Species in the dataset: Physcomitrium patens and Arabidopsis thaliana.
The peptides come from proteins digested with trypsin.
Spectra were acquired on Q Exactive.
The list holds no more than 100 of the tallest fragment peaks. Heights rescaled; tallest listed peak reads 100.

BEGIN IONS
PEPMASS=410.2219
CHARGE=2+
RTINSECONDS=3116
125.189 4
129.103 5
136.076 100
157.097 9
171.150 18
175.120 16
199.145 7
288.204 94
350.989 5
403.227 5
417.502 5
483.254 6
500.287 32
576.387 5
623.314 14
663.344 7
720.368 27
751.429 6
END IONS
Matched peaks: 129.103 (a2); 136.076 (immonium Y); 157.097 (b2); 175.120 (y1); 288.204 (y2); 403.227 (y3); 483.254 (y4-NH3); 500.287 (y4); 663.344 (y5); 720.368 (y6)
Candidates, best first:
1. VGYPDIR, very strong
Mods: none | Molecular formula: C37H58N10O11 | Theoretical neutral mass: 818.4287 Da | Error: +0.7 ppm | Cleavages seen: 6 of 6 | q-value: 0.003 | Stretches of unproven order: none